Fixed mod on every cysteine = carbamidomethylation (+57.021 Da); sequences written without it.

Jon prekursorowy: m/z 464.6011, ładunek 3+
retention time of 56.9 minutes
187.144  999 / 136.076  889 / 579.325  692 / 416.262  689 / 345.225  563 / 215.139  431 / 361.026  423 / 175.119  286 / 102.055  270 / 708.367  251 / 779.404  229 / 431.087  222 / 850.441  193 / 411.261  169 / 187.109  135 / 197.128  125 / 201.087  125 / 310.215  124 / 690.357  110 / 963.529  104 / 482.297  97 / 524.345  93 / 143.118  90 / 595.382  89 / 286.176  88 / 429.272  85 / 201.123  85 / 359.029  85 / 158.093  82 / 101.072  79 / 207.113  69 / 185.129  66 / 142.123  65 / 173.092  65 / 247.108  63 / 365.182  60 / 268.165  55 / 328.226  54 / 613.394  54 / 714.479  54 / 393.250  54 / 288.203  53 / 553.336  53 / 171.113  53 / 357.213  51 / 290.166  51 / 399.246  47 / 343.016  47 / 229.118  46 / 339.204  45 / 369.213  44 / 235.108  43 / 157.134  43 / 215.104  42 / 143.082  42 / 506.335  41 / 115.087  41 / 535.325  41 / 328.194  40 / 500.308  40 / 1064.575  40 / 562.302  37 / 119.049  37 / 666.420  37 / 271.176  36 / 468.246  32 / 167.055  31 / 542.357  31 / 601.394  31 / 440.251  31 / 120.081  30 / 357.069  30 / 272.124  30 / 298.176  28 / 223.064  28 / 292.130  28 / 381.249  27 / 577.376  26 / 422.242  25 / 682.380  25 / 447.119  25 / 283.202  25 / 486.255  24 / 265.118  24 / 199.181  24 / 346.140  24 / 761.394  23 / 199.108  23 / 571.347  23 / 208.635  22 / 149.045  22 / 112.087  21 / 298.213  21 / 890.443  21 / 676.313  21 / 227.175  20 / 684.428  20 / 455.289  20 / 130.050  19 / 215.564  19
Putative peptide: TIITLAAEYAGLR [very strong, 99%]
Formula: C63H106N16O19 | Calculated monoisotopic mass: 1390.7820 Da | Intensity explained: 76% | Bond coverage: 11 of 12 | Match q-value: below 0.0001 | Source protein: Leucine--tRNA ligase (leuS, Q0RCJ1) | Taxon: Frankia alni
Peaks accounted for: 175.119 -> y(1) +R, 288.203 -> y(2) +L, 345.225 -> y(3) +G, 416.262 -> y(4) +A, 208.635 -> y(4)++, 579.325 -> y(5) +Y, 290.166 -> y(5)++, 708.367 -> y(6) +E, 779.404 -> y(7) +A, 850.441 -> y(8) +A, 963.529 -> y(9) +L, 1064.575 -> y(10) +T, 215.139 -> b(2) +TI, 328.226 -> b(3) +I, 429.272 -> b(4) +T, 542.357 -> b(5) +L, 613.394 -> b(6) +A, 684.428 -> b(7) +A, 158.093 -> y(1)-NH3, 271.176 -> y(2)-NH3, 328.194 -> y(3)-NH3, 562.302 -> y(5)-NH3, 690.357 -> y(6)-H2O, 761.394 -> y(7)-H2O, 197.128 -> b(2)-H2O, 310.215 -> b(3)-H2O, 411.261 -> b(4)-H2O, 524.345 -> b(5)-H2O, 595.382 -> b(6)-H2O, 666.420 -> b(7)-H2O, 187.144 -> a(2), 115.087 -> internal AA-CO, 143.082 -> internal AA, 143.118 -> internal GL-CO, 157.134 -> internal LA-CO, 171.113 -> internal GL, 173.092 -> internal AE-CO, 185.129 -> internal LA, 199.181 -> internal II-CO, 201.087 -> internal AE, 207.113 -> internal YA-CO, 227.175 -> internal II, 235.108 -> internal YA, 268.165 -> internal TLA-H2O, 272.124 -> internal AAE, 286.176 -> internal TLA, 292.130 -> internal YAG, 357.213 -> internal TLAA, 102.055 -> immonium E, 112.087 -> immonium R-NH3, 136.076 -> immonium Y

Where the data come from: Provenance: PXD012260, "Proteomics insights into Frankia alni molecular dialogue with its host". Origin (species): Frankia alni ACN14a. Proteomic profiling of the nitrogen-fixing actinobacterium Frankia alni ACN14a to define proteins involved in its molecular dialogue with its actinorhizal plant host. Experimental condition: strain: ACN14a. Proteolysis was carried out with trypsin. The instrument was Q Exactive.